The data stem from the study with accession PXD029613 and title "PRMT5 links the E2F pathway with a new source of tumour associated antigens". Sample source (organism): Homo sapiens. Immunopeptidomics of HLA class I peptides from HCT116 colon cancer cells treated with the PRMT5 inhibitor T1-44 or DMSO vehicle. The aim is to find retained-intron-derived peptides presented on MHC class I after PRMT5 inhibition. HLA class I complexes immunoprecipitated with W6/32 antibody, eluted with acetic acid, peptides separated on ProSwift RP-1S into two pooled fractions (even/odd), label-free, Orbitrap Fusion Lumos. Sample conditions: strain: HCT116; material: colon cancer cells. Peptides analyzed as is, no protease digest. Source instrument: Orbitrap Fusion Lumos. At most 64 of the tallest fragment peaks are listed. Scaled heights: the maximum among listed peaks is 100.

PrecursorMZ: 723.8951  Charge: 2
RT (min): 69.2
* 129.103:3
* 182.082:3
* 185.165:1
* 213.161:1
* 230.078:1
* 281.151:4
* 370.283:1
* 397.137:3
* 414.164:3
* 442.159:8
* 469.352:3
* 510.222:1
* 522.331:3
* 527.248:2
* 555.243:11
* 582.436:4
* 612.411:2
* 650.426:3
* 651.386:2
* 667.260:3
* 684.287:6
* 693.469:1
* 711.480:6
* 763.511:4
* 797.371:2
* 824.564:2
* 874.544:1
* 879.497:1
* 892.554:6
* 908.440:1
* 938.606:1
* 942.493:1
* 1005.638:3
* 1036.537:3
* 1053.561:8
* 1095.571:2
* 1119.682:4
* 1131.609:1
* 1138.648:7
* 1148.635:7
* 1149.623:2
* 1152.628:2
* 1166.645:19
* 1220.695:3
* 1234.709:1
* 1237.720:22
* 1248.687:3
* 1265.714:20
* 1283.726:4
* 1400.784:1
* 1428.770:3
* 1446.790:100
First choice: (pyro)-QTDNLELKKLVY - 99%
PTMs: cyclisation to pyroglutamate on the N-terminus | Calculated mass: 1445.7766 Da | Share of listed intensity explained: 86% | Bonds covered: 10 of 11 | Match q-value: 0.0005 | Observed mass: 1445.776 Da
Peak identities: 182.082 = y1, 281.151 = y2, 522.331 = y4, 650.426 = y5, 763.511 = y6, 892.554 = y7, 1005.638 = y8, 1119.682 = y9, 1234.709 = y10, 442.159 = b4, 555.243 = b5, 684.287 = b6, 797.371 = b7, 1053.561 = b9, 1166.645 = b10, 1265.714 = b11, 874.544 = y7-H2O, 667.260 = b6-NH3, 908.440 = b8-NH3, 1036.537 = b9-NH3, 1148.635 = b10-H2O, 1149.623 = b10-NH3, 1248.687 = b11-NH3, 414.164 = a4, 527.248 = a5, 1138.648 = a10, 1237.720 = a11, 1446.790 = prec, 185.165 = LV-CO internal, 213.161 = LV internal, 230.078 = DN internal, 370.283 = LKK internal, 469.352 = KKLV internal